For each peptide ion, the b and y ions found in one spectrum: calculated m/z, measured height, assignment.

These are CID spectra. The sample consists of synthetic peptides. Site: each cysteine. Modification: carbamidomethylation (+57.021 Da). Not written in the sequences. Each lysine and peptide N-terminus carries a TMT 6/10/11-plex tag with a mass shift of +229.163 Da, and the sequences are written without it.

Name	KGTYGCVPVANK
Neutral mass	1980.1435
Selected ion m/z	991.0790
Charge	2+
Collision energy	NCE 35
#m/z;intensità (%);assegnazione
376.276;14;y1
490.319;20;y2
561.356;28;y3
563.310;4;b6^2+
587.428;23;b1
612.844;8;b7^2+
644.450;4;b2
660.424;2;y4
661.371;2;b8^2+
710.905;6;b9^2+
745.497;7;b3
746.423;4;b10^2+
757.477;100;y5
803.445;7;b11^2+
856.545;12;y6
908.561;15;b4
965.582;9;b5
1016.576;4;y7
1073.598;18;y8
1125.613;19;b6
1224.681;61;b7
1236.661;9;y9
1321.734;1;b8
1337.708;4;y10
1394.730;25;y11
1420.802;23;b9
1491.839;17;b10
1605.882;12;b11

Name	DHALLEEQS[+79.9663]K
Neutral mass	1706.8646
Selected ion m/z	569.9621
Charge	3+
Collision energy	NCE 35
#m/z;intensità (%);assegnazione
241.632;4;b2^2+
272.141;3;y2^2+
277.150;12;b3^2+
333.692;37;b4^2+
336.170;9;y3^2+
345.197;4;b1
376.276;42;y1
390.234;40;b5^2+
400.691;10;y4^2+
454.756;84;b6^2+
465.213;10;y5^2+
482.256;14;b2
519.277;100;b7^2+
521.755;69;y6^2+
543.274;59;y2
553.293;43;b3
578.297;2;y7^2+
583.306;49;b8^2+
613.815;4;y8^2+
666.377;47;b4
671.333;6;y3
682.345;23;y9^2+
779.461;34;b5
800.375;6;y4
908.504;24;b6
929.418;6;y5
1037.547;14;b7
1042.502;4;y6

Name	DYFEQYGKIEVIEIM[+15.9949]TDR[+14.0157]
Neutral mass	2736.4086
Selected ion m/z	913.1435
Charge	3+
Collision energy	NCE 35
#m/z;intensità (%);assegnazione
333.168;1;y5^2+
345.197;16;b1
397.689;1;y6^2+
405.209;4;y3
454.231;1;y7^2+
503.766;2;y8^2+
508.260;10;b2
552.245;3;y4
568.287;2;y9^2+
624.829;2;y10^2+
655.329;9;b3
665.329;12;y5
745.390;44;b8^2+
784.371;28;b4
794.371;11;y6
801.932;44;b9^2+
803.458;12;y11^2+
831.969;9;y12^2+
866.453;100;b10^2+
907.455;2;y7
915.988;30;b11^2+
972.530;54;b12^2+
977.529;16;y14^2+
1006.524;11;y8
1037.051;99;b13^2+
1042.051;8;y15^2+
1075.493;13;b6
1093.593;36;b14^2+
1115.585;10;y16^2+
1132.515;5;b7
1135.566;29;y9
1167.111;10;b15^2+
1197.117;14;y17^2+
1248.650;12;y10
1275.148;76;b17^2+
1489.773;2;b8
1731.899;1;b10
1830.968;1;b11

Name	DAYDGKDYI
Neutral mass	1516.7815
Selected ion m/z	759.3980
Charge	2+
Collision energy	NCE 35
#m/z;intensità (%);assegnazione
345.197;8;b1
416.234;4;b2
551.785;2;y7^2+
554.806;5;b6^2+
579.298;5;b3
587.303;8;y8^2+
612.319;100;b7^2+
693.851;17;b8^2+
694.325;52;b4
824.472;36;y5
939.498;4;y6
1102.562;4;y7
1173.599;7;y8